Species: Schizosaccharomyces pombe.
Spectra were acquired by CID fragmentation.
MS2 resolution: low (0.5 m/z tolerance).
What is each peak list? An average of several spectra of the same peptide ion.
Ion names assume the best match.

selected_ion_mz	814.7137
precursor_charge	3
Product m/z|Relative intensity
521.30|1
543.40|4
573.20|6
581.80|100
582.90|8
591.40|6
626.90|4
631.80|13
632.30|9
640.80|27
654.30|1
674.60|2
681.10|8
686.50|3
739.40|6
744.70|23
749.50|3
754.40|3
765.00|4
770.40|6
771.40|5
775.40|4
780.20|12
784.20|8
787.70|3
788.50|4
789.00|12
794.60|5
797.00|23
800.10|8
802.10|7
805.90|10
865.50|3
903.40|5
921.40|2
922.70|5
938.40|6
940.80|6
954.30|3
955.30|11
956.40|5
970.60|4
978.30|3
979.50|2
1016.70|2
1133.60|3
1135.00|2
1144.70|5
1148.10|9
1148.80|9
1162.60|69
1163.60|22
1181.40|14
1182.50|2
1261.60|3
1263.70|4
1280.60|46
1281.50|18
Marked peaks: y7 (749.50); y9 (978.30); y11 (1162.60); y11 2+ (581.80); y12 (1261.60); y14 2+ (744.70); y16 2+ (865.50); b8 (955.30); b10 (1181.40); b11 (1280.60); b11 2+ (640.80); b21 2+ (1148.80); b8-NH3 (938.40); b8 iso1 (956.40); y11 iso1 (1163.60); b10 iso1 (1182.50); b11 iso1 (1281.50)
Proposed sequence: IVQEENQNPEVPSNDDASTDIK (90%)
Modified residues: none | Share of listed intensity explained: 61% | Residues whose order the peaks leave open: I1-N6, Q7-N8, P9-E10, P12-S13, N14-D15, D16-I21